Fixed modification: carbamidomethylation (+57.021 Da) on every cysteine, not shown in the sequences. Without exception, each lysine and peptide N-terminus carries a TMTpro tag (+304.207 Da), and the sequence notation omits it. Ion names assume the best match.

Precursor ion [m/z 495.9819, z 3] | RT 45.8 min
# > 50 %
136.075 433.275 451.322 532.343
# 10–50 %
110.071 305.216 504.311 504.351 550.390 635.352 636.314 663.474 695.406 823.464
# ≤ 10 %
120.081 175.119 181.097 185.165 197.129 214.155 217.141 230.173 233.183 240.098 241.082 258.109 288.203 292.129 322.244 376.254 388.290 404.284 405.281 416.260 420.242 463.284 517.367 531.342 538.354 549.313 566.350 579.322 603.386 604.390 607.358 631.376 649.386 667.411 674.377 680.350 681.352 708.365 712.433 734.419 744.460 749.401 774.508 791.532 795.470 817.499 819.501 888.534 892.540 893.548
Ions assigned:
Imm-Y 136.075
internal YQ 292.129
cleaved tag 305.216
a1 405.281
b1 433.275
y1 451.322
a2 504.351
b2 532.343
y2 550.390
y3 663.474
a3 667.411
b3 695.406
y4-NH3 774.508
y4 791.532
a4 795.470
b4 823.464
Candidate: QVYQIVK (confidence 99%)
Modified residues: only the fixed ones; Formula: C57[13C]14H118N12[15N]4O17; Theoretical neutral mass: 1484.9212 Da; Matched intensity: 64%; Backbone bonds with an ion: 6 of 6; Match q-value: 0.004; Measured neutral mass: 1484.924 Da

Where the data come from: The sample was sourced from Homo sapiens. Peptides were generated by digestion with trypsin. Fragmentation: HCD.